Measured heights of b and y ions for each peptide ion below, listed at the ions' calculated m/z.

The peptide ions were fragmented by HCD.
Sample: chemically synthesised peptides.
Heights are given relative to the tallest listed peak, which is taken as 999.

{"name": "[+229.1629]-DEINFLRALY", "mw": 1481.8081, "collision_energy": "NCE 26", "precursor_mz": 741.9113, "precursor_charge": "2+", "peaks": [[182.081,50,"y1"],[295.165,50,"y2"],[345.197,300,"b1"],[474.240,240,"b2"],[522.303,40,"y4"],[559.314,519,"b7(2+)"],[587.324,140,"b3"],[594.832,230,"b8(2+)"],[635.388,50,"y5"],[651.374,999,"b9(2+)"],[701.367,150,"b4"],[782.456,70,"y6"],[848.435,220,"b5"],[896.499,140,"y7"],[961.519,120,"b6"],[1009.583,280,"y8"],[1138.625,300,"y9"]]}

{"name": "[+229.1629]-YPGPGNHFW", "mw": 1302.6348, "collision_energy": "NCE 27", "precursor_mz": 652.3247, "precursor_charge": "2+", "peaks": [[205.097,50,"y1"],[352.166,160,"y2"],[393.234,230,"b1"],[476.746,999,"b7(2+)"],[489.224,80,"y3"],[547.308,100,"b3"],[550.280,729,"b8(2+)"],[701.382,60,"b5"],[757.342,40,"y6"],[815.425,599,"b6"],[911.416,240,"y8"],[952.484,250,"b7"],[1099.552,10,"b8"]]}

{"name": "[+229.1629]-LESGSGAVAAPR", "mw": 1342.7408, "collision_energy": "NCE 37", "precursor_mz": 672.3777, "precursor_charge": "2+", "peaks": [[175.119,210,"y1"],[272.172,310,"y2"],[343.209,110,"y3"],[343.254,430,"b1"],[393.217,10,"y9(2+)"],[414.246,100,"y4"],[472.297,440,"b2"],[513.314,50,"y5"],[559.329,110,"b3"],[584.352,30,"y6"],[616.350,80,"b4"],[641.373,90,"y7"],[703.382,90,"b5"],[728.405,80,"y8"],[760.404,330,"b6"],[785.426,200,"y9"],[831.441,919,"b7"],[872.458,599,"y10"],[930.509,420,"b8"],[1001.501,999,"y11"],[1072.584,340,"b10"]]}

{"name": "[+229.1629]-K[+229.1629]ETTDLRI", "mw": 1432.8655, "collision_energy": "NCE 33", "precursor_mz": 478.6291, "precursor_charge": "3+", "peaks": [[288.203,190,"y2"],[294.218,10,"b1(2+)"],[358.739,30,"b2(2+)"],[401.287,370,"y3"],[409.263,10,"b3(2+)"],[459.787,20,"b4(2+)"],[517.300,999,"b5(2+)"],[573.842,30,"b6(2+)"]]}

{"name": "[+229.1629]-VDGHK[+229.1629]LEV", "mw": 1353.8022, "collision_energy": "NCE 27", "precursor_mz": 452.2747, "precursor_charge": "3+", "peaks": [[118.086,57,"y1"],[247.129,57,"y2"],[319.677,542,"b4(2+)"],[360.213,86,"y3"],[427.768,57,"y5(2+)"],[444.266,514,"b2"],[456.279,314,"y6(2+)"],[498.306,999,"b5(2+)"],[501.287,257,"b3"],[554.848,371,"b6(2+)"],[619.369,228,"b7(2+)"],[717.471,200,"y4"]]}

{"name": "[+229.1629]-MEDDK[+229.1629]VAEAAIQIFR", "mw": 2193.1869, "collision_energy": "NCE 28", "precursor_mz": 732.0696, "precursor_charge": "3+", "peaks": [[175.119,300,"y1"],[322.187,30,"y2"],[361.211,70,"b1"],[435.271,30,"y3"],[490.253,70,"b2"],[539.286,110,"b5(2+)"],[588.820,280,"b6(2+)"],[605.280,330,"b3"],[624.339,160,"b7(2+)"],[676.414,40,"y5"],[688.860,330,"b8(2+)"],[720.307,420,"b4"],[724.379,130,"b9(2+)"],[737.951,999,"y11(2+)"],[747.451,50,"y6"],[759.897,300,"b10(2+)"],[795.464,470,"y12(2+)"],[816.439,150,"b11(2+)"],[818.488,100,"y7"],[880.469,200,"b12(2+)"],[917.499,60,"y14(2+)"],[937.011,80,"b13(2+)"],[947.531,50,"y8"],[1010.545,90,"b14(2+)"]]}

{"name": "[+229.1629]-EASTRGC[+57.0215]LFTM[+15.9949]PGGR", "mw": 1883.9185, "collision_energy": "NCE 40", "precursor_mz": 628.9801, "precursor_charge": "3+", "peaks": [[175.119,970,"y1"],[193.611,103,"y4(2+)"],[232.140,103,"y2"],[289.162,88,"y3"],[359.213,382,"b1"],[386.215,999,"y4"],[387.719,264,"b5(2+)"],[416.230,162,"b6(2+)"],[430.250,264,"b2"],[496.245,309,"b7(2+)"],[517.282,382,"b3"],[533.250,44,"y5"],[552.787,411,"b8(2+)"],[618.330,353,"b4"],[626.321,514,"b9(2+)"],[634.298,88,"y6"],[676.845,779,"b10(2+)"],[750.363,73,"b11(2+)"],[774.431,59,"b5"],[781.366,103,"y7"],[831.452,191,"b6"],[894.450,59,"y8"],[991.483,103,"b7"],[1111.502,73,"y10"],[1251.635,73,"b9"]]}

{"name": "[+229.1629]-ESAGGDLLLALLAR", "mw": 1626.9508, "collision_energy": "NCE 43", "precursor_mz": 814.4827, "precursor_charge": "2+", "peaks": [[175.119,909,"y1"],[246.156,160,"y2"],[359.213,470,"b1"],[446.245,350,"b2"],[472.324,110,"y4"],[517.282,170,"b3"],[574.303,90,"b4"],[631.325,60,"b5"],[656.445,100,"y6"],[746.352,999,"b6"],[769.529,80,"y7"],[859.436,789,"b7"],[882.614,529,"y8"],[972.520,549,"b8"],[997.640,30,"y9"],[1054.662,40,"y10"],[1085.604,140,"b9"],[1111.683,100,"y11"],[1156.641,120,"b10"],[1182.720,90,"y12"],[1269.753,180,"y13"],[1453.846,40,"b13"]]}

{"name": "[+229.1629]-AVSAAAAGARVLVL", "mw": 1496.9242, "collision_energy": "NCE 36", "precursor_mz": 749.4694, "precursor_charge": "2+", "peaks": [[132.102,110,"y1"],[231.170,180,"y2"],[301.207,999,"b1"],[400.276,450,"b2"],[443.323,120,"y4"],[487.308,270,"b3"],[528.312,500,"b10(2+)"],[558.345,290,"b4"],[577.846,170,"b11(2+)"],[629.382,410,"b5"],[634.388,629,"b12(2+)"],[683.922,829,"b13(2+)"],[700.419,430,"b6"],[727.482,130,"y7"],[771.456,360,"b7"],[798.520,120,"y8"],[828.478,170,"b8"],[869.557,230,"y9"],[899.515,110,"b9"],[940.594,270,"y10"],[1011.631,290,"y11"],[1098.663,529,"y12"],[1197.731,410,"y13"]]}

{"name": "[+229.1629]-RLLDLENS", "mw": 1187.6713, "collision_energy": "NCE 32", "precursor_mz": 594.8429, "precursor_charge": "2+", "peaks": [[106.050,30,"y1"],[220.093,160,"y2"],[349.135,10,"y3"],[364.237,999,"b4(2+)"],[386.271,40,"b1"],[420.779,100,"b5(2+)"],[462.219,20,"y4"],[485.300,569,"b6(2+)"],[499.355,10,"b2"],[542.322,549,"b7(2+)"],[612.439,30,"b3"],[727.466,130,"b4"],[840.550,40,"b5"],[969.593,130,"b6"],[1083.636,10,"b7"]]}

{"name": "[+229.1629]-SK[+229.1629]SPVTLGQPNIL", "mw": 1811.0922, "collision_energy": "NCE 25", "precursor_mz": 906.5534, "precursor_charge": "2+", "peaks": [[245.186,20,"y2"],[359.229,10,"y3"],[456.282,679,"y4"],[529.834,30,"b6(2+)"],[584.340,20,"y5"],[586.376,100,"b7(2+)"],[614.887,60,"b8(2+)"],[641.362,20,"y6"],[674.460,20,"b2"],[678.916,959,"b9(2+)"],[727.443,40,"b10(2+)"],[754.446,20,"y7"],[761.492,50,"b3"],[784.464,649,"b11(2+)"],[841.006,999,"b12(2+)"],[855.493,30,"y8"],[957.613,80,"b5"],[1051.615,20,"y10"],[1058.661,60,"b6"],[1171.745,110,"b7"],[1228.767,60,"b8"],[1356.825,470,"b9"]]}

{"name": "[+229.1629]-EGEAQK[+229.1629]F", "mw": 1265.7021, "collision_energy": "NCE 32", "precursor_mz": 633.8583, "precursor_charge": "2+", "peaks": [[359.213,490,"b1"],[416.234,150,"b2"],[523.344,390,"y2"],[545.277,629,"b3"],[551.319,859,"b6(2+)"],[616.314,370,"b4"],[651.403,280,"y3"],[722.440,599,"y4"],[744.373,390,"b5"],[851.482,230,"y5"],[908.504,999,"y6"]]}

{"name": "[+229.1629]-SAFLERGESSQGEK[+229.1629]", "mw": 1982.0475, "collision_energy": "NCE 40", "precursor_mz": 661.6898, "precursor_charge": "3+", "peaks": [[317.202,340,"b1"],[376.276,999,"y1"],[388.239,430,"b2"],[467.271,170,"b6(2+)"],[505.318,190,"y2"],[535.308,849,"b3"],[560.303,180,"b8(2+)"],[562.340,749,"y3"],[603.817,290,"y9(2+)"],[648.392,659,"b4"],[690.398,180,"y4"],[711.365,80,"b11(2+)"],[724.881,50,"y11(2+)"],[739.875,110,"b12(2+)"],[777.434,759,"b5"],[798.415,110,"y12(2+)"],[804.397,180,"b13(2+)"],[833.934,230,"y13(2+)"],[864.462,380,"y6"],[1050.526,360,"y8"],[1119.600,70,"b8"],[1607.786,70,"b13"]]}

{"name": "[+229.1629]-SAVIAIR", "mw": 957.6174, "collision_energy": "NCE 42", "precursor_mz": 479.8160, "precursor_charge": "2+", "peaks": [[175.119,989,"y1"],[288.203,70,"y2"],[317.202,150,"b1"],[359.240,80,"y3"],[388.239,390,"b2"],[472.324,70,"y4"],[487.308,999,"b3"],[571.393,60,"y5"],[600.392,759,"b4"],[642.430,100,"y6"],[671.429,509,"b5"]]}